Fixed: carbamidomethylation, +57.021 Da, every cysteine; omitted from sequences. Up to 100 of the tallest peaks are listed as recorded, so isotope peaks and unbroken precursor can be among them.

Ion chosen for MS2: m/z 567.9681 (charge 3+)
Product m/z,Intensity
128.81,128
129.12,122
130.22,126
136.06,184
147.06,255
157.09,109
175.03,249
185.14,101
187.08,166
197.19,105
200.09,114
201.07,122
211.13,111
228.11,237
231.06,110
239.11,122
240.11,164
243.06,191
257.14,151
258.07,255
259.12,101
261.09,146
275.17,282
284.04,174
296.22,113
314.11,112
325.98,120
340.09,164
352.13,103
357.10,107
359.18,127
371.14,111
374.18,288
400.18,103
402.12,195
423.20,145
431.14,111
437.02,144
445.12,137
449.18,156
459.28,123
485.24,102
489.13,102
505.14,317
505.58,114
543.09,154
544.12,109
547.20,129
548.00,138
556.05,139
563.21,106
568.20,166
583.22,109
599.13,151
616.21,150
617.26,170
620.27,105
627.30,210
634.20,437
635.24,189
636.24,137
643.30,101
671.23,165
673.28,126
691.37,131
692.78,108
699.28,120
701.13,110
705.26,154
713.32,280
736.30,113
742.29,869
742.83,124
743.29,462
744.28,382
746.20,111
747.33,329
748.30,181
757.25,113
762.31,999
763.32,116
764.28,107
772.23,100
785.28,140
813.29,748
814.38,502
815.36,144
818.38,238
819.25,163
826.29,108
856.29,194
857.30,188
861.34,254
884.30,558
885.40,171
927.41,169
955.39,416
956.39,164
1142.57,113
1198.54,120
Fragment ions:
147.06: y1
275.17: y2
374.18: y3
505.14: y4
634.20: y5
747.33: y6
818.38: y7
445.12: y8^2+
200.09: b3^2+
627.30: b5
314.11: b5^2+
742.29: b6
813.29: b7
884.30: b8
955.39: b9
258.07: y2-NH3
357.10: y3-NH3
616.21: y5-H2O
617.26: y5-NH3
371.14: a3
635.24: y5 iso1
748.30: y6 iso1
814.38: b7 iso1
885.40: b8 iso1
956.39: b9 iso1
Match: LRELDDAAALEMVQK
ID confidence: 0.99
Formula: C72H124N20O25S
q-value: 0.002
Taxon: Trichodesmium erythraeum
Precursor neutral mass: 1700.882 Da

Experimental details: The sample was sourced from Trichodesmium erythraeum IMS101. Recorded for this sample: strain: IMS101. Proteolytic enzyme: trypsin. MS instrument: Orbitrap Fusion. Fragment m/z values are accurate only to about 0.5.